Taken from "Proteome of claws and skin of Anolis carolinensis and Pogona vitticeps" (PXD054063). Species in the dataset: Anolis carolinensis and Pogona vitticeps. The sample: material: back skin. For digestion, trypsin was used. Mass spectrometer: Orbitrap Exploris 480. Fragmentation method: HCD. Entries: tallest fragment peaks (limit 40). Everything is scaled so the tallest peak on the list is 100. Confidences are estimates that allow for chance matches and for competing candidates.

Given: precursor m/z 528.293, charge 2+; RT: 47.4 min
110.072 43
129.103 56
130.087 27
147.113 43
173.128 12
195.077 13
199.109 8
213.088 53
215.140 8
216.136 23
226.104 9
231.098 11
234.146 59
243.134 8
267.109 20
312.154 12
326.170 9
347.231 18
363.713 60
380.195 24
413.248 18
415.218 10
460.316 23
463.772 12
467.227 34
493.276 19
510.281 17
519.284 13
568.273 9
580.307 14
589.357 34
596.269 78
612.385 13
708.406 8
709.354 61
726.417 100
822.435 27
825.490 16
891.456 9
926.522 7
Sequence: (ac)-STVHEILSK (almost certain)
Modifications: acetylation on the N-terminus; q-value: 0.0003; Stretches of unproven order: none
Ions assigned: 726.417 -> y_6 | 596.269 -> b_5 | 709.354 -> b_6 | 363.713 -> y_6++ | 234.146 -> y_2 | 129.103 -> y_1-H2O | 213.088 -> b_2-H2O | 147.113 -> y_1 | 110.072 -> imm(H) | 467.227 -> b_4 | 589.357 -> y_5 | 130.087 -> y_1-NH3 | 822.435 -> b_7 | 380.195 -> int(HEI) | 460.316 -> y_4 | 216.136 -> y_2-H2O | 267.109 -> int(HE) | 493.276 -> int(HEIL) | 413.248 -> y_7++ | 347.231 -> y_3 | 825.490 -> y_7 | 519.284 -> precursor-H2O++ | 463.772 -> y_8++ | 312.154 -> b_3-H2O | 231.098 -> b_2 | 891.456 -> b_8-H2O | 568.273 -> a_5 | 708.406 -> y_6-H2O | 215.140 -> int(EI-CO) | 243.134 -> int(EI) | 926.522 -> y_8